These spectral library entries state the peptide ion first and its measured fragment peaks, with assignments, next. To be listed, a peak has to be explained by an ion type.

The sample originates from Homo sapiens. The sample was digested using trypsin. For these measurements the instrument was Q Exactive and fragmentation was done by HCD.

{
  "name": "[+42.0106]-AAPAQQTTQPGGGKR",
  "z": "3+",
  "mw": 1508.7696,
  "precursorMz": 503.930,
  "peakList": [[141.102, 8.9, "int(AP-CO)"], [169.097, 10.7, "int(AP)"], [175.119, 21.5, "y1"], [185.092, 12.1, "b2"], [200.103, 4.7, "int(AQ)"], [212.103, 5.8, "int(PGG)"], [226.119, 5.8, "int(QP)"], [230.113, 7.1, "int(QT)"], [286.169, 42.0, "y6 2+"], [297.155, 18.2, "int(PAQ)"], [341.685, 4.2, "y7-NH3 2+"], [417.256, 4.7, "y4"], [425.214, 12.9, "int(PAQQ)"], [442.568, 13.9, "y13 3+"], [474.278, 14.7, "y5"], [526.262, 6.1, "int(PAQQT)"], [570.299, 9.9, "y11-H2O 2+"], [570.793, 7.7, "y11-NH3 2+"], [571.331, 100.0, "y6"], [591.288, 5.3, "b6-H2O"], [609.301, 7.4, "b6"], [614.823, 6.7, "y12 2+"], [627.311, 4.1, "int(PAQQTT)"], [654.837, 7.5, "y13-NH3 2+"], [663.349, 22.0, "y13 2+"], [682.363, 5.7, "y7-NH3"], [699.390, 7.7, "y7"], [800.436, 8.5, "y8"], [901.485, 9.9, "y9"], [1029.544, 7.6, "y10"]]
}
Confidence in the match: confident

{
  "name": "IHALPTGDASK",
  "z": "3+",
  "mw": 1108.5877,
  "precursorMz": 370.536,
  "peakList": [[129.102, 45.3, "y1-H2O"], [130.086, 21.1, "y1-NH3"], [147.113, 31.4, "y1"], [159.076, 4.6, "int(TG)"], [181.108, 10.0, "int(HA-CO)"], [209.103, 31.4, "int(HA)"], [216.134, 8.4, "y2-H2O"], [223.155, 9.6, "a2"], [234.145, 30.2, "y2"], [244.093, 3.0, "int(GDA)"], [251.150, 42.8, "b2"], [287.172, 5.1, "y3-H2O"], [304.176, 21.0, "b3-H2O"], [305.182, 40.2, "y3"], [322.187, 100.0, "b3"], [364.532, 15.2, "prec-H2O 3+"], [394.207, 12.4, "b8-H2O 2+"], [407.276, 15.2, "a4"], [420.208, 17.6, "y4"], [435.271, 69.0, "b4"], [477.230, 48.4, "y5"], [489.754, 16.1, "y10-H2O 2+"], [560.267, 9.6, "y6-H2O"], [578.277, 19.0, "y6"], [657.320, 24.7, "y7-H2O"], [770.404, 5.8, "y8-H2O"], [787.411, 3.0, "b8-H2O"]]
}
Confidence in the match: confident

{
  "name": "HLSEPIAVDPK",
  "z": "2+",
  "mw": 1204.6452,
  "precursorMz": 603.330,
  "peakList": [[129.102, 46.6, "y1-H2O"], [130.086, 13.3, "y1-NH3"], [147.113, 29.5, "y1"], [173.128, 5.9, "int(LS-CO)"], [201.123, 17.5, "int(LS)"], [213.087, 6.6, "int(DP)"], [223.155, 31.0, "a2"], [226.155, 15.6, "y2-H2O"], [244.165, 100.0, "y2"], [251.150, 39.8, "b2"], [338.182, 4.8, "b3"], [359.192, 5.2, "y3"], [449.215, 4.7, "b4-H2O"], [467.224, 14.6, "b4"], [496.277, 14.3, "int(PIAVD)"], [529.298, 4.3, "y5"], [739.435, 9.1, "y7"], [955.508, 21.5, "y9"], [962.493, 28.5, "b9"], [1068.593, 4.6, "y10"]]
}
Confidence in the match: confident

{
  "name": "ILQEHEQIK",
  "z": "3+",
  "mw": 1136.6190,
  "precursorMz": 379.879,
  "peakList": [[129.102, 100.0, "y1-H2O"], [130.086, 43.9, "y1-NH3"], [147.113, 65.2, "y1"], [199.180, 47.9, "a2"], [227.175, 9.4, "b2"], [260.197, 21.3, "y2"], [327.682, 12.2, "y5 2+"], [377.158, 9.0, "int(QEH-H2O)"], [383.199, 8.8, "y6-H2O 2+"], [388.256, 9.1, "y3"], [395.167, 8.9, "int(QEH)"], [447.228, 71.7, "y7-H2O 2+"], [447.720, 77.5, "y7-NH3 2+"], [456.231, 16.8, "y7 2+"], [508.251, 9.1, "int(LQEH)"], [512.775, 56.2, "y8 2+"], [517.297, 21.1, "y4"], [524.210, 15.4, "int(QEHE)"], [654.356, 29.2, "y5"], [783.399, 38.4, "y6"], [894.431, 5.6, "y7-NH3"], [911.459, 5.4, "y7"]]
}
Confidence in the match: confident

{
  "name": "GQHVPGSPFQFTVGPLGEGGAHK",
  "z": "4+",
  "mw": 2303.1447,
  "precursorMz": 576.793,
  "peakList": [[120.081, 68.7, "imm(F)"], [127.087, 12.5, "int(PG-CO)"], [129.102, 27.8, "y1-H2O"], [130.086, 17.4, "y1-NH3"], [147.113, 34.8, "y1"], [155.081, 28.2, "int(PG)"], [173.128, 33.5, "int(TV-CO)"], [201.123, 22.1, "int(TV)"], [217.133, 27.3, "int(PF-CO)"], [221.128, 16.9, "int(FT-CO)"], [224.103, 10.8, "int(PGS-H2O)"], [231.112, 21.0, "int(FT-H2O)"], [237.134, 15.7, "int(HV)"], [242.113, 18.2, "int(PGS)"], [245.128, 14.2, "int(PF)"], [248.139, 11.0, "int(FQ-CO)"], [249.123, 21.0, "int(FT)"], [276.134, 20.7, "int(FQ)"], [284.172, 16.2, "y2"], [305.136, 14.1, "b3-H2O"], [323.145, 59.5, "b3"], [371.685, 32.6, "b8-H2O 2+"], [373.187, 28.6, "int(PFQ)"], [380.690, 48.5, "b8 2+"], [394.220, 17.3, "y4-H2O"], [422.214, 91.5, "b4"], [433.229, 47.9, "y9 2+"], [454.225, 14.6, "b9 2+"], [461.740, 82.5, "y10 2+"], [469.251, 33.9, "y5"], [511.275, 35.3, "y11 2+"], [519.266, 14.8, "b5"], [561.797, 20.6, "y12 2+"], [598.295, 14.1, "y6"], [635.332, 28.5, "y13 2+"], [637.303, 12.2, "y7-H2O"], [645.309, 25.5, "b7-H2O"], [655.315, 100.0, "y7"], [663.320, 45.4, "b7"], [690.356, 16.5, "y14-H2O 2+"], [690.854, 26.5, "y14-NH3 2+"], [768.398, 23.3, "y8"], [865.451, 53.0, "y9"], [907.441, 13.6, "b9"], [922.472, 94.0, "y10"], [1021.539, 25.8, "y11"], [1122.588, 15.1, "y12"]]
}
Confidence in the match: confident